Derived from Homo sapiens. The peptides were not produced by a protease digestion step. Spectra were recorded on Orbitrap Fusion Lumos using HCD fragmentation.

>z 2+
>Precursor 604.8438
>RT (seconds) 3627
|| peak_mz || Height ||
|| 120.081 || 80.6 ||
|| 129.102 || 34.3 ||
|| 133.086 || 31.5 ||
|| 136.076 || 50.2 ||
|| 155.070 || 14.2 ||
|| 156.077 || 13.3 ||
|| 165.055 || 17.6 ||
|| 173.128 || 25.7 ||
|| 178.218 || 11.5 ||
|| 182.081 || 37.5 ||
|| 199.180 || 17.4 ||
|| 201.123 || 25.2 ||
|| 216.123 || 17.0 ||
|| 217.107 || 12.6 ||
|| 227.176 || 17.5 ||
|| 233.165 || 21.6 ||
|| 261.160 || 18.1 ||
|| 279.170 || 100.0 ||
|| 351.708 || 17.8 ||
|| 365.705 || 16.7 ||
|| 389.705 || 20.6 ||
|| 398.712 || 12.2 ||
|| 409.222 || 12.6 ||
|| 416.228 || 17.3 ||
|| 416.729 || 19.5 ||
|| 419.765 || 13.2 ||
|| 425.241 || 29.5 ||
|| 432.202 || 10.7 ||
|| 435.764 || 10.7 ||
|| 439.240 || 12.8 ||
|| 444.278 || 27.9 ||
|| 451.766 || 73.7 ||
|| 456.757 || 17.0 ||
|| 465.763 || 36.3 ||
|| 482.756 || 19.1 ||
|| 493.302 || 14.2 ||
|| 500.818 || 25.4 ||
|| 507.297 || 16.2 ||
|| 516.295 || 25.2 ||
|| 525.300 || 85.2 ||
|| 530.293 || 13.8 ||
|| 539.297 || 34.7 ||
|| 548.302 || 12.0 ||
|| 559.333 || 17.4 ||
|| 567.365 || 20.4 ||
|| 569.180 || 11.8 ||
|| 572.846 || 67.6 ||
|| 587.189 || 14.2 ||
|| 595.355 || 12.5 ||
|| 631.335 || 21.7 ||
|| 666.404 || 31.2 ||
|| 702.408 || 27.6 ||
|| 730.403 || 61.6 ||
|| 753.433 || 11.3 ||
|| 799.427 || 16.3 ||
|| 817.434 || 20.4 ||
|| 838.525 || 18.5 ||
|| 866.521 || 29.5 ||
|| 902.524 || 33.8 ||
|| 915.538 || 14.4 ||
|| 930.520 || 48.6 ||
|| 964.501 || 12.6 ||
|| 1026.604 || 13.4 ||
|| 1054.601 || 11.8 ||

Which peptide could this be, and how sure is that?
M(ox)RQKAVSLFL
P(correct): 0.99

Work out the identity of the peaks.
y2 279.170, imm(F) 120.081, prec-CH4SO++ 572.846, b6 730.403, b8 930.520, b8++ 465.763, b9++ 539.297, a8 902.524, b6-CH4SO 666.404, b8-CH4SO 866.521, a6 702.408, b5 631.335, b7 817.434, y2-H2O 261.160, b8-H2O++ 456.757, b6++ 365.705, b7-H2O 799.427, b9-H2O++ 530.293, b7++ 409.222, b7-CH4SO 753.433, b3 432.202

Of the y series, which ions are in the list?
y2.

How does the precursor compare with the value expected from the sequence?
Theoretical m/z 604.8446; mass error -1.4 ppm.

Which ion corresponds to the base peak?
Assignment for m/z 279.170: y2, i.e. the last 2 residues (FL), charge 1+.

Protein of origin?
Interferon alpha-inducible protein 6 (IFI6, P09912), residues 1 to 10.